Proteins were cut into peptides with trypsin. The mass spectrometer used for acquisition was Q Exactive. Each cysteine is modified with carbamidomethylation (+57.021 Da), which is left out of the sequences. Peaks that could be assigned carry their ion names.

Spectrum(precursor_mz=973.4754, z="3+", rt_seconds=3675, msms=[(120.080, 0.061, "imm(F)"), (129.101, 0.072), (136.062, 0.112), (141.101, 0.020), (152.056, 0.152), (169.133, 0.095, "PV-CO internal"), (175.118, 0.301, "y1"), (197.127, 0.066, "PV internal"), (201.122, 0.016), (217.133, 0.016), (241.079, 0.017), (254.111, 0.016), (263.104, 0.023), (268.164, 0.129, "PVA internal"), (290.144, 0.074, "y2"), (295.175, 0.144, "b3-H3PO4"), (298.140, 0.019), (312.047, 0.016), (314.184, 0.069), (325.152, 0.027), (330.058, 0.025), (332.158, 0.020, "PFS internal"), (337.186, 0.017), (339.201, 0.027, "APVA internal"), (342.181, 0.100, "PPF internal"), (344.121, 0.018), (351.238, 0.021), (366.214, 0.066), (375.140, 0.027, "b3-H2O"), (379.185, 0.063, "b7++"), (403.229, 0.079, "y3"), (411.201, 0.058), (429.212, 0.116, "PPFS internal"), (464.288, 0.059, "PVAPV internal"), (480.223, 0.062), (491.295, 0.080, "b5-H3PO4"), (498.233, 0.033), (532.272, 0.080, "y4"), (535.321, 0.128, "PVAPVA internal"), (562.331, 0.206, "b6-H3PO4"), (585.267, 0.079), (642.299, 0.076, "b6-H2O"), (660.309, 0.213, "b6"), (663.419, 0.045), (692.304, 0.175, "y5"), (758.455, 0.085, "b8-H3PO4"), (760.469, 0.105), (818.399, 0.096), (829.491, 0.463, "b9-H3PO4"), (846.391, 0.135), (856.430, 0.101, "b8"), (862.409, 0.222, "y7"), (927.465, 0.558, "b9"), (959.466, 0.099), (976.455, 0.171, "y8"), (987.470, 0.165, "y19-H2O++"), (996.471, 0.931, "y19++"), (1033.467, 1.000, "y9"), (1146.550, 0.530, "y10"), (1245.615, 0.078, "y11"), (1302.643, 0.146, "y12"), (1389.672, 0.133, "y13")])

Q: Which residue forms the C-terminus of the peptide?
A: R, that is, arginine.

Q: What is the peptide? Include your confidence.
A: S(+79.97)PKPVAPVAPPFSSSSGVLGNGLCELDR, probability 99%

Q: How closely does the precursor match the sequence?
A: The expected m/z is 973.4754, making the error 0.0 ppm.